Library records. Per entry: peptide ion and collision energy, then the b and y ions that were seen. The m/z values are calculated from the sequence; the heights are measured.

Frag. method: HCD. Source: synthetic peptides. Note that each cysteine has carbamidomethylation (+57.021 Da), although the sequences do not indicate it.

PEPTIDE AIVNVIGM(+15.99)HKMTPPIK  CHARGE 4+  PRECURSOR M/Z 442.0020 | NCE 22
147.113 <3>[y(1)]  185.128 <23>[b(2)]  260.197 <2>[y(2)]  284.197 <3>[b(3)]  398.240 <10>[b(4)]  454.302 <5>[y(4)]  456.589 <3>[y(12)³⁺]  476.276 <3>[y(8)²⁺]  494.604 <13>[y(13)³⁺]  497.308 <16>[b(5)]
527.627 <100>[y(14)³⁺]  549.794 <3>[y(9)²⁺]  565.321 <11>[y(15)³⁺]  578.304 <78>[y(10)²⁺]  634.846 <56>[y(11)²⁺]  684.381 <42>[y(12)²⁺]  741.402 <26>[y(13)²⁺]

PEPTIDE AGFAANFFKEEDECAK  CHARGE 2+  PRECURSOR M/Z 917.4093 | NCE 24
129.066 <1>[b(2)]  147.113 <33>[y(1)]  218.150 <34>[y(2)]  276.134 <63>[b(3)]  347.171 <53>[b(4)]  378.181 <54>[y(3)]  418.208 <36>[b(5)]  507.223 <100>[y(4)]  532.251 <18>[b(6)]  622.250 <40>[y(5)]
651.787 <4>[y(10)²⁺]  664.301 <8>[b(12)²⁺]  708.809 <46>[y(11)²⁺]  728.823 <7>[b(13)²⁺]  744.327 <49>[y(12)²⁺]  751.293 <42>[y(6)]  779.846 <55>[y(13)²⁺]  808.838 <8>[b(14)²⁺]  826.388 <16>[b(8)]  844.357 <4>[b(15)²⁺]
853.380 <34>[y(14)²⁺]  880.335 <79>[y(7)]  881.891 <19>[y(15)²⁺]  954.483 <11>[b(9)]  1008.430 <64>[y(8)]  1083.526 <20>[b(10)]  1155.499 <79>[y(9)]  1212.568 <21>[b(11)]  1302.567 <48>[y(10)]  1327.595 <55>[b(12)]
1416.610 <49>[y(11)]  1456.638 <20>[b(13)]  1487.647 <31>[y(12)]  1558.684 <8>[y(13)]  1616.669 <6>[b(14)]  1687.706 <13>[b(15)]  1705.753 <4>[y(14)]

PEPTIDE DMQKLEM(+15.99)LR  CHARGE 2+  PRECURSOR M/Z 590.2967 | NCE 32
175.119 <18>[y(1)]  247.075 <36>[b(2)]  288.203 <9>[y(2)]  375.133 <24>[b(3)]  403.234 <20>[y(6)²⁺]  435.238 <15>[y(3)]  467.263 <17>[y(7)²⁺]  503.228 <5>[b(4)]  532.783 <37>[y(8)²⁺]  564.281 <57>[y(4)]
616.312 <15>[b(5)]  677.365 <100>[y(5)]  745.355 <4>[b(6)]  805.460 <70>[y(6)]  892.390 <2>[b(7)]  933.519 <20>[y(7)]  1005.474 <1>[b(8)]

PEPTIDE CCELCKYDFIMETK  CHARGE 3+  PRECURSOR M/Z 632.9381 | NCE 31
147.113 <53>[y(1)]  248.160 <100>[y(2)]  321.069 <47>[b(2)]  377.203 <20>[y(3)]  426.164 <11>[b(6)²⁺]  450.111 <61>[b(3)]  507.696 <7>[b(7)²⁺]  508.244 <79>[y(4)]  563.195 <39>[b(4)]  565.209 <29>[b(8)²⁺]
587.794 <20>[y(9)²⁺]  621.328 <49>[y(5)]  638.743 <14>[b(9)²⁺]  667.810 <41>[y(10)²⁺]  723.226 <22>[b(5)]  724.352 <33>[y(11)²⁺]  768.396 <64>[y(6)]  788.873 <43>[y(12)²⁺]  851.321 <8>[b(6)]  868.888 <31>[y(13)²⁺]
883.423 <73>[y(7)]  1046.486 <60>[y(8)]  1129.411 <11>[b(8)]  1174.581 <14>[y(9)]  1276.479 <13>[b(9)]  1334.612 <5>[y(10)]

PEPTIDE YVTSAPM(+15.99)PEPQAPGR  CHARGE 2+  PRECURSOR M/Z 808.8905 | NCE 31
175.119 <3>[y(1)]  263.139 <29>[b(2)]  329.193 <26>[y(3)]  364.187 <10>[b(3)]  400.230 <7>[y(4)]  426.222 <3>[y(8)²⁺]  451.219 <3>[b(4)]  499.740 <5>[y(9)²⁺]  522.256 <4>[b(5)]  548.266 <52>[y(10)²⁺]
583.785 <7>[y(11)²⁺]  625.342 <46>[y(6)]  754.384 <2>[y(7)]  851.437 <100>[y(8)]  998.472 <6>[y(9)]  1095.525 <94>[y(10)]  1166.562 <6>[y(11)]  1253.594 <8>[y(12)]  1354.642 <7>[y(13)]

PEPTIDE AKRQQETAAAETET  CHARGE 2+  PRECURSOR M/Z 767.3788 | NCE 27
249.108 <8>[y(2)]  350.156 <17>[y(3)]  457.246 <4>[b(8)²⁺]  479.198 <4>[y(4)]  492.765 <25>[b(9)²⁺]  528.283 <33>[b(10)²⁺]  550.235 <4>[y(5)]  592.805 <79>[b(11)²⁺]  612.358 <4>[b(5)]  643.328 <67>[b(12)²⁺]
707.850 <100>[b(13)²⁺]  741.400 <12>[b(6)]  842.448 <8>[b(7)]  913.485 <21>[b(8)]  984.522 <29>[b(9)]  1055.559 <29>[b(10)]  1184.602 <33>[b(11)]  1285.650 <8>[b(12)]

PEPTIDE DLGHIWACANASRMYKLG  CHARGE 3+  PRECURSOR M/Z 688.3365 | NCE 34
189.123 <41>[y(2)]  212.103 <5>[b(4)²⁺]  229.118 <11>[b(2)]  286.140 <4>[b(3)]  317.218 <11>[y(3)]  397.203 <7>[b(7)²⁺]  423.199 <100>[b(4)]  477.219 <4>[b(8)²⁺]  536.283 <52>[b(5)]  605.277 <3>[b(11)²⁺]
635.805 <8>[y(11)²⁺]  671.324 <11>[y(12)²⁺]  722.362 <17>[b(6)]  726.844 <29>[b(13)²⁺]  764.363 <15>[y(13)²⁺]  793.399 <26>[b(7)]  820.905 <9>[y(14)²⁺]  854.455 <12>[y(7)]  873.896 <10>[b(15)²⁺]  925.492 <10>[y(8)]
937.943 <14>[b(16)²⁺]  953.430 <8>[b(8)]  1024.467 <4>[b(9)]  1039.535 <14>[y(9)]  1110.572 <12>[y(10)]  1270.603 <8>[y(11)]  1341.640 <9>[y(12)]  1452.680 <5>[b(13)]